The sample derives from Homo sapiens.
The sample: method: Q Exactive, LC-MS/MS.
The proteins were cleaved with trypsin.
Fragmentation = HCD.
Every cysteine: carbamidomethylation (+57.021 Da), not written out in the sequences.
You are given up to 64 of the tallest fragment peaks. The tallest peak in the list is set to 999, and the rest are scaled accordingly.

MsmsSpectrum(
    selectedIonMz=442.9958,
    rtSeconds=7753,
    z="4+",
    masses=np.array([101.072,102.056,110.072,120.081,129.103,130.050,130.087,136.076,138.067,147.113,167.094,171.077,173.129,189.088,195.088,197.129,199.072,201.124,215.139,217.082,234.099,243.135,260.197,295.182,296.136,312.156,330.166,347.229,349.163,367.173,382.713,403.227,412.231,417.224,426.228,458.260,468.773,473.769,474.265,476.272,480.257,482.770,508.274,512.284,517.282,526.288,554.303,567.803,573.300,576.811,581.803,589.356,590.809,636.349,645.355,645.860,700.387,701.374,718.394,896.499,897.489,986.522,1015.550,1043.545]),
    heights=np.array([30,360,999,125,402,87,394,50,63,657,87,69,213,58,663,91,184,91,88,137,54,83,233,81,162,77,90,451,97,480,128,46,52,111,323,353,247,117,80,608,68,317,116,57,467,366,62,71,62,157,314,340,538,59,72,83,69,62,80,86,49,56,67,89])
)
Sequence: HGTALQRSLSELESLK
Assignment confidence: firm, 99%
Modifications: none | Formula: C75H129N23O26 | Calculated mass: 1767.9479 Da | Precursor mass error: +3.5 ppm | Observed mass: 1767.954 Da
Fragment matches:
- 147.11: y1
- 260.20: y2
- 347.23: y3
- 476.27: y4
- 589.36: y5
- 295.18: y5++
- 718.39: y6
- 645.36: y11++
- 195.09: b2
- 296.14: b3
- 367.17: b4
- 480.26: b5
- 382.71: b7++
- 426.23: b8++
- 482.77: b9++
- 526.29: b10++
- 590.81: b11++
- 129.10: y1-H2O
- 130.09: y1-NH3
- 458.26: y4-H2O
- 700.39: y6-H2O
- 701.37: y6-NH3
- 636.35: y11-H2O++
- 349.16: b4-H2O
- 417.22: b8-H2O++
- 473.77: b9-H2O++
- 517.28: b10-H2O++
- 581.80: b11-H2O++
- 167.09: a2
- 173.13: int SL-CO
- 189.09: int SE-CO
- 199.07: int SE-H2O
- 201.12: int SL
- 215.14: int EL-CO
- 217.08: int SE
- 243.14: int EL
- 312.16: int LSE-H2O
- 330.17: int LSE
- 101.07: Q immonium
- 102.06: E immonium
- 110.07: H immonium
- 645.86: y11++ 13C